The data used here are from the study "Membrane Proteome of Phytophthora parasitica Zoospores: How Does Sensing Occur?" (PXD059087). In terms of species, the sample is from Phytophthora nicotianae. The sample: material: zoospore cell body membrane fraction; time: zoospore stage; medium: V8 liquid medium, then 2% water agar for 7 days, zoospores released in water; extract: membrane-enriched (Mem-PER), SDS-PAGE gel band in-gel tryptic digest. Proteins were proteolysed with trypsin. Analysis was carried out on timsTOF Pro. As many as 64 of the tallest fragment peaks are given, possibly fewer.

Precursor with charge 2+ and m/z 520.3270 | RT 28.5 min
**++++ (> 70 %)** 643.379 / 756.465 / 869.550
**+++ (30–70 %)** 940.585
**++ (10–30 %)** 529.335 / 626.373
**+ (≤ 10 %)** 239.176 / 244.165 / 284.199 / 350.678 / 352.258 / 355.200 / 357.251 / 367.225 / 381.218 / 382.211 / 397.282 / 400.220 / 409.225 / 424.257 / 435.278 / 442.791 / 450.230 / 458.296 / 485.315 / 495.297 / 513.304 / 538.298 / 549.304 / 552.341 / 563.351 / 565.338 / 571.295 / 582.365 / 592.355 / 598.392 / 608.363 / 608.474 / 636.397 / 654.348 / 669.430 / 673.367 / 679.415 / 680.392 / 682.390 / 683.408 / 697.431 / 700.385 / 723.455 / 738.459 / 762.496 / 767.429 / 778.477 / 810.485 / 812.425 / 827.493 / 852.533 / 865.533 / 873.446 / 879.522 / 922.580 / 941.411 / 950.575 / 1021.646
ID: VALLNATLPK (99%)
Modified residues: none; Formula: C48H86N12O13; Precursor error: -4.1 ppm; Bonds covered: 8 of 9; Neutral mass: 1038.639 Da; Residues whose order the peaks leave open: P9-K10
Assigned peaks: {"244.17": "y2", "357.25": "y3", "458.30": "y4", "529.34": "y5", "643.38": "y6", "756.47": "y7", "869.55": "y8", "435.28": "y8++", "940.59": "y9", "284.20": "b3", "397.28": "b4", "582.37": "b6", "683.41": "b7", "738.46": "y7-H2O", "852.53": "y8-NH3", "922.58": "y9-H2O", "565.34": "b6-NH3", "778.48": "b8-H2O", "400.22": "int(LNAT)"}